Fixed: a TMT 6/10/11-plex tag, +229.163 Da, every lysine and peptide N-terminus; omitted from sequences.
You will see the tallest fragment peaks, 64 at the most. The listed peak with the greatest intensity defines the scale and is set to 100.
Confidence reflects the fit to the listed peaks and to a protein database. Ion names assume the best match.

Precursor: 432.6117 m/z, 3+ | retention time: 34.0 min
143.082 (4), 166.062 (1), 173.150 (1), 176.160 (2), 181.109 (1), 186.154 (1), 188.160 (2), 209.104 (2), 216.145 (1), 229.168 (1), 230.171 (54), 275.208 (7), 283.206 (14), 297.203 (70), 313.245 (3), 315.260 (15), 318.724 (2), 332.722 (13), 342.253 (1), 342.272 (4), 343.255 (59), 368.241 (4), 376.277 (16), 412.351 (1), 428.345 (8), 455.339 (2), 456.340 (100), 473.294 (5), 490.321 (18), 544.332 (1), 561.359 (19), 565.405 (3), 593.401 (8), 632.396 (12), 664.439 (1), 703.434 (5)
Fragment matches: 376.28 [y1]; 490.32 [y2]; 561.36 [y3]; 632.40 [y4]; 703.43 [y5]; 343.26 [b1]; 456.34 [b2]; 593.40 [b3]; 297.20 [b3 2+]; 664.44 [b4]; 332.72 [b4 2+]; 368.24 [b5 2+]; 473.29 [y2-NH3]; 544.33 [y3-NH3]; 315.26 [a1]; 428.35 [a2]; 565.41 [a3]; 143.08 [internal AA]; 181.11 [internal HA-CO]; 209.10 [internal HA]; 230.17 [cleaved tag]
Proposed sequence: IIHAAANK (confident, 99%)
Elemental formula: C53[13C]8H104N14[15N]2O14 | Calculated monoisotopic mass: 1294.8127 Da | Mass error: +0.4 ppm | Share of listed intensity explained: 91% | Cleavages seen: 7 of 7 | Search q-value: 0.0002 | Measured neutral mass: 1294.813 Da | Order taken from the database: none

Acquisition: The sample was sourced from Drosophila melanogaster. Conditions of this sample: run type: fraction series; strain: w1118; material: thorax (skeletal muscle), male; mixed conditions: age 1 week and 8 weeks; fraction: 8. Protease used: trypsin. Fragmentation: HCD; instrument: Orbitrap Fusion.